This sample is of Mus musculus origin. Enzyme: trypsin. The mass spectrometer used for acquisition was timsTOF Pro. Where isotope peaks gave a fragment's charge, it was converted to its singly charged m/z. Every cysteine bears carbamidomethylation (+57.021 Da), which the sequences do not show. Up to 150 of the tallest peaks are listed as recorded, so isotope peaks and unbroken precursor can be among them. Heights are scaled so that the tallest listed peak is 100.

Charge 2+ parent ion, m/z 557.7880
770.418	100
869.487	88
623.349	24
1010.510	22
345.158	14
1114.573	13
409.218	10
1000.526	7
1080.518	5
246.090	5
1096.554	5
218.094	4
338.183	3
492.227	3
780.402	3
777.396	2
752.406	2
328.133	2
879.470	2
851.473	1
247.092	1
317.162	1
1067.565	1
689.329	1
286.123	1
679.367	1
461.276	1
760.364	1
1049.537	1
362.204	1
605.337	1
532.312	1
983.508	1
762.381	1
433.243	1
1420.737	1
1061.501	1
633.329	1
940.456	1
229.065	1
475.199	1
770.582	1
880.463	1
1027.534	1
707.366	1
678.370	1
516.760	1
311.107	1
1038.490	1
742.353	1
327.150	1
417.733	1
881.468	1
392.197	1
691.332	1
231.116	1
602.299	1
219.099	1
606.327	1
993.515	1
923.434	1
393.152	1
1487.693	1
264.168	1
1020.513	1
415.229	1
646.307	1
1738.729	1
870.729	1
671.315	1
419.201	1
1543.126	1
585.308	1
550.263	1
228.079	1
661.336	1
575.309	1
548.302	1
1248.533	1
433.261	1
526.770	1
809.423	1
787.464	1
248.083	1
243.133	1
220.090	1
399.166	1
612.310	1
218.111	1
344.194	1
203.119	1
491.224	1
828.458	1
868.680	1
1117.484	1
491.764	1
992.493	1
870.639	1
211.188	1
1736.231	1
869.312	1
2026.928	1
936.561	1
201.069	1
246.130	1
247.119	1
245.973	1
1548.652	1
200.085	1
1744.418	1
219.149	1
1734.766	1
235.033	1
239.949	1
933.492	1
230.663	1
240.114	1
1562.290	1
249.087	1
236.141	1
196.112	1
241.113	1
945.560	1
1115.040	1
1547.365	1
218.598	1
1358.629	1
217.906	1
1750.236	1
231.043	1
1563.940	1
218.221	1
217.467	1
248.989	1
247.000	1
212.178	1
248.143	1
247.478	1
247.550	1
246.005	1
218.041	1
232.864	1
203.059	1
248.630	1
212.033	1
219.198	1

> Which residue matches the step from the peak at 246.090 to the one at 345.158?
The distance between the peaks is 99.068, which fits the residue mass of valine (V), 99.068.

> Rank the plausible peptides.
NMVFK(hib)AYR (90%)

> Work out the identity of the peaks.
y2 = 338.183, y3 = 409.218, y4 = 623.349, y5 = 770.418, y6 = 869.487, y7 = 1000.526, b2 = 246.090, b3 = 345.158, b4 = 492.227, b6 = 777.396, b7 = 940.456, y4-H2O = 605.337, y4-NH3 = 606.327, y7-NH3 = 983.508, b2-H2O = 228.079, b2-NH3 = 229.065, b3-H2O = 327.150, b3-NH3 = 328.133, b4-NH3 = 475.199, b5-NH3 = 689.329, b6-NH3 = 760.364, b7-NH3 = 923.434, a2 = 218.094, a3 = 317.162, prec = 1114.573, MV internal = 231.116, FK(hib) internal = 362.204, FK(hib)A internal = 433.243, VFK(hib) internal = 461.276, VFK(hib)A internal = 532.312, b2 isotope = 247.092

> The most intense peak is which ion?
The ion y5 accounts for m/z 770.418: the last 5 residues (FKAYR), charge 1+.

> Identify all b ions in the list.
b2, b3, b4, b6 and b7.

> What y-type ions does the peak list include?
y2, y3, y4, y5, y6 and y7.

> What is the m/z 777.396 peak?
It is b6 at m/z 777.396: the first 6 residues (NMVFKA), charge 1+.